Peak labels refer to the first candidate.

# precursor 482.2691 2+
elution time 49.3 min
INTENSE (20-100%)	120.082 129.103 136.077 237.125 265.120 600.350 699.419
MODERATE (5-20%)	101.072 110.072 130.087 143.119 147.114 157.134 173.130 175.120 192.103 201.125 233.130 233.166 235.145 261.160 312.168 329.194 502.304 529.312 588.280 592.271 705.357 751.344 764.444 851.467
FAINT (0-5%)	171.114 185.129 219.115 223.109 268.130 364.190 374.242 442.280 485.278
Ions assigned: 175.120 (y1 +R), 329.194 (y3 +PG), 442.280 (y4 +I), 529.312 (y5 +S), 600.350 (y6 +A), 699.419 (y7 +V), 265.120 (b2 +TY), 364.190 (b3 +V), 312.168 (y3-NH3), 237.125 (a2), 143.119 (internal VA-CO), 171.114 (internal VA), 136.077 (imm(Y))
Proposed peptide: TYVASIPGR, probability 99%
Mods: none | Backbone bonds with an ion: 6 of 8 | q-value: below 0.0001
Looks chimeric with: ISYVQNLK [z=2] - 147.114 (y1), 201.125 (b2), 374.242 (y3), 502.304 (y4), 705.357 (b6), 851.467 (y7)

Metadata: The sample was obtained from Candida albicans. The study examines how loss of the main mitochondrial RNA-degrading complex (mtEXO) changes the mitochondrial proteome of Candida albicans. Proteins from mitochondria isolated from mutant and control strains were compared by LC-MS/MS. Sample details: material: isolated mitochondria; extract: FASP trypsin digest. Proteins were digested with trypsin. These are HCD spectra acquired on LTQ Orbitrap Elite.